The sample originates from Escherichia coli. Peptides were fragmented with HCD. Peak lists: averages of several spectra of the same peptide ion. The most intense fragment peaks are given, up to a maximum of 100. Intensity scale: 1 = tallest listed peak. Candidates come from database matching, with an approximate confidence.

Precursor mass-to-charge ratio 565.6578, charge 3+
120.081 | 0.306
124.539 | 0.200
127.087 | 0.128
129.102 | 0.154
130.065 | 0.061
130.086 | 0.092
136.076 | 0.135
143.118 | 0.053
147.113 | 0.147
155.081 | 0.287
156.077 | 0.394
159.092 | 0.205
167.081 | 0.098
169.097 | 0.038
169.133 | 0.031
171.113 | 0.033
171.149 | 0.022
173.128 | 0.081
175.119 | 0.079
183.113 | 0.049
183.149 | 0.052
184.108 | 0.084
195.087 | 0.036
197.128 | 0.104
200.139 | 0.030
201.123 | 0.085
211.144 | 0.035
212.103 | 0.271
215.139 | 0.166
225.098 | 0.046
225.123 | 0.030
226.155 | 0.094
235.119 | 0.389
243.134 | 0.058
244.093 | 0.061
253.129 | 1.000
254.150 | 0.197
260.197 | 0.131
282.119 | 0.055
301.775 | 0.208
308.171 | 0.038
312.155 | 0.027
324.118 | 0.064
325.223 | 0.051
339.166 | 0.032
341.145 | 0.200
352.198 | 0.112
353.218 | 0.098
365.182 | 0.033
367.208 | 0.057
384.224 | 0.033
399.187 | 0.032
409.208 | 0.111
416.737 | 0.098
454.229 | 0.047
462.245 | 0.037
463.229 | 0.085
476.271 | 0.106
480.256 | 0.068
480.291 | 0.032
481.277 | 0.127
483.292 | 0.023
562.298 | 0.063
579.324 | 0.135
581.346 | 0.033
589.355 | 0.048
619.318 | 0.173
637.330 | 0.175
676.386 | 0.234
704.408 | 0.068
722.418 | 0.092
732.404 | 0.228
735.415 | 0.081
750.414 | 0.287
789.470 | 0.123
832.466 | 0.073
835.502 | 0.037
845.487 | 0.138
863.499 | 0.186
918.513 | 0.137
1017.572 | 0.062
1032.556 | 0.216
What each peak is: y1 +H at 156.08, y2 +P at 253.13, y3 +V at 352.20, y4 +Q at 480.26, y5 +V at 579.32, y7 +GV at 735.42, y8 +P at 832.47, y8++ at 416.74, b2 +EL at 243.13, b6 at 637.33, b7 +L at 750.41, b8 +L at 863.50, b10 +PG at 1017.57, y2-H2O at 235.12, y4-H2O at 462.25, y4-NH3 at 463.23, b2-H2O at 225.12, b5-H2O at 562.30, b6-H2O at 619.32, b7-H2O at 732.40, b8-H2O at 845.49, a2 at 215.14, a7 at 722.42, a8 at 835.50, internal-PGV at 254.15, internal-SHG at 282.12, internal-HGL at 308.17, internal-PGVV at 353.22, internal-GVVQ at 384.22, internal-PGVVQ at 481.28
Possible sequences:
1. ELLSHGLLPGVVQVPH (confident)
Elemental formula: C78H127N21O21
Calculated monoisotopic mass: 1693.9515 Da
Matched intensity: 48%
Protein's organism: Escherichia coli